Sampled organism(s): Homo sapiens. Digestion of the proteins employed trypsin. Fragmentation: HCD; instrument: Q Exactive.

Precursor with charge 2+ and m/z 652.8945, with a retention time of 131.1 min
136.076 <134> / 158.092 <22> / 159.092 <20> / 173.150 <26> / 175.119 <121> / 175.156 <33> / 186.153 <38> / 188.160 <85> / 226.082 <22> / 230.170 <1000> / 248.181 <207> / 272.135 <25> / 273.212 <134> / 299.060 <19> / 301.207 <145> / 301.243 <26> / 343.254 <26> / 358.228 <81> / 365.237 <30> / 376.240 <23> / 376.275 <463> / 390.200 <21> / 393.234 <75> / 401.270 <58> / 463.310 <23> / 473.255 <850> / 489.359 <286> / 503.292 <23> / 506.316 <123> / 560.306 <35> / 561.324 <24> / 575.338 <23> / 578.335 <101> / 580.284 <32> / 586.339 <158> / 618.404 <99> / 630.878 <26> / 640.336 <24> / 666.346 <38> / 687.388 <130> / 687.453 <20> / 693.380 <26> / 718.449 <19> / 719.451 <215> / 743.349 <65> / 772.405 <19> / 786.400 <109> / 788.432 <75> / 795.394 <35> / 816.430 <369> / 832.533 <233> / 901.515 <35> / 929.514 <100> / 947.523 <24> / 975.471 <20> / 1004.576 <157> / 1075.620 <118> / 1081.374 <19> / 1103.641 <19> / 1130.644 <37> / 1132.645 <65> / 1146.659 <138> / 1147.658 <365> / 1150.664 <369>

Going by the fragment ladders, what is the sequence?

The neutral mass is 1303.774 Da for the 2+ precursor at m/z 652.8945.

y series from the C-terminal end, starting value H2O + H+ (19.018):
y1 376.275: +357.257 = K(+229.16)
y2 489.359: +113.084 = L/I
y3 618.404: +129.045 = E
y4 719.451: +101.047 = T
y5 832.533: +113.082 = L/I
y7 1004.576: +172.043 = tentatively D + G, order unknown
Mass difference, last y ion to MH+: 300.21 = A with the terminal +229.16

We read the b series from the N-terminus, starting from a proton (1.007):
b1 301.207: +300.200 = A with the terminal +229.16
b2 358.228: +57.021 = G
b3 473.255: +115.027 = D
b4 586.339: +113.084 = L/I
b5 687.388: +101.049 = T
b6 816.430: +129.042 = E
b7 929.514: +113.084 = L/I
Subtract the last b ion from the whole peptide (MH+, less water): 357.26 = K(+229.16)

[+229.1629]-AGDITELK[+229.1629] matches; calculated mass 1303.775 Da. The ladders do not distinguish L from I.

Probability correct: 99%
Marked peaks:
| m/z | ion |
|---|---|
| 230.170 | whole tag |
| 273.212 | a1 |
| 301.207 | b1 |
| 358.228 | b2 |
| 376.275 | y1 |
| 473.255 | b3 |
| 489.359 | y2 |
| 586.339 | b4 |
| 618.404 | y3 |
| 687.388 | b5 |
| 719.451 | y4 |
| 788.432 | a6 |
| 816.430 | b6 |
| 832.533 | y5 |
| 901.515 | a7 |
| 929.514 | b7 |
| 1004.576 | y7 |